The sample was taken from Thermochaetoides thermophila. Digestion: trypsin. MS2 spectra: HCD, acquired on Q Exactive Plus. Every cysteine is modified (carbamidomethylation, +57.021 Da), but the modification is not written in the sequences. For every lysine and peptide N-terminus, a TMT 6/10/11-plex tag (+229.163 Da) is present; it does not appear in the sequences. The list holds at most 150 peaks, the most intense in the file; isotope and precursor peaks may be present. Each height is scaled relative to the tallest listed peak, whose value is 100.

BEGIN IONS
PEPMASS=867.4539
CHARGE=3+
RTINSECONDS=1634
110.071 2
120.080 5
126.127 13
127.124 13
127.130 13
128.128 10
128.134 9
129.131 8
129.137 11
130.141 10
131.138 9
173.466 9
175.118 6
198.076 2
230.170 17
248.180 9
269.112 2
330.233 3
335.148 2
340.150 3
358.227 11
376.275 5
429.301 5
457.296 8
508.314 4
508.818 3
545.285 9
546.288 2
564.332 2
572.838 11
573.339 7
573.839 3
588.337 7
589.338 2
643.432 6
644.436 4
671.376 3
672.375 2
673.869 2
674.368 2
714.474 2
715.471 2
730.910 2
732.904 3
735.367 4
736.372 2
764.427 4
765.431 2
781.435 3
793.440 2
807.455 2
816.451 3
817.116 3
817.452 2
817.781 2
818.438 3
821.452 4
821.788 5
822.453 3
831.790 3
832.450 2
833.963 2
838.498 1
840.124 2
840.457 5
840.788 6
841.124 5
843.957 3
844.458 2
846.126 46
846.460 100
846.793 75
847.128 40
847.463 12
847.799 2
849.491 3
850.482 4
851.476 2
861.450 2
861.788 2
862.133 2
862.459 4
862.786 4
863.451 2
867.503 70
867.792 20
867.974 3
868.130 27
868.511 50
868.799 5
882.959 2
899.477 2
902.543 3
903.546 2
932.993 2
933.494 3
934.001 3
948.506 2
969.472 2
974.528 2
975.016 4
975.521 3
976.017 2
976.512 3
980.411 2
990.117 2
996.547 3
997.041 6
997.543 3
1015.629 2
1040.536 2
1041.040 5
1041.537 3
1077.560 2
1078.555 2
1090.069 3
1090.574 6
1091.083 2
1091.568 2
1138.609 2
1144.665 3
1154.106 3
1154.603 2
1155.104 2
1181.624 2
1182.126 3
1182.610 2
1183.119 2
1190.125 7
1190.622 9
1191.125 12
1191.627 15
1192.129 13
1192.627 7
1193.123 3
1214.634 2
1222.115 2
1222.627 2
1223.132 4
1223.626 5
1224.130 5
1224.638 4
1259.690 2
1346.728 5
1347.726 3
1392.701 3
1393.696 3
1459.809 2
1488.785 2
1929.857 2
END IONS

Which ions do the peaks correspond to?
Imm-F (120.080) | tag reporter (126.127) | tag reporter (127.124) | tag reporter (127.130) | tag reporter (128.128) | tag reporter (128.134) | tag reporter (129.131) | tag reporter (129.137) | tag reporter (130.141) | tag reporter (131.138) | y1 (175.118) | intact tag (230.170) | a1 (330.233) | y2 (335.148) | b1 (358.227) | a2 (429.301) | b2 (457.296) | y6++ (508.314) | y6++ 13C (508.818) | y4 (545.285) | y4 13C (546.288) | y7++ (572.838) | y7++ 13C (573.339) | y7++ 13C2 (573.839) | b3 (588.337) | b3 13C (589.338) | b4-CH4SO (671.376) | b4-CH4SO 13C (672.375) | y9++ (673.869) | y9++ 13C (674.368) | b4 (735.367) | b4 13C (736.372) | y12-H2O++ (807.455) | y12++ (816.451) | b5-CH4SO (818.438) | precursor-CH4SO+++ (846.126) | precursor-CH4SO+++ 13C (846.460) | precursor-CH4SO+++ 13C2 (846.793) | precursor-CH4SO+++ 13C3 (847.128) | precursor-H2O+++ (861.450) | precursor-H2O+++ 13C (861.788) | y5 (902.543) | y5 13C (903.546) | y14++ (933.494) | y14++ 13C (934.001) | b6 (969.472) | b7-CH4SO (976.512) | y6 (1015.629) | b8-CH4SO (1077.560) | b8-CH4SO 13C (1078.555) | y7 (1144.665) | y8 (1259.690) | y9 (1346.728) | y9 13C (1347.726) | b11-CH4SO (1392.701) | b11-CH4SO 13C (1393.696) | y10 (1459.809)

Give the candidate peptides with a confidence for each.
QVMM[Oxidation]FSATLSDEIKPICR (0.98)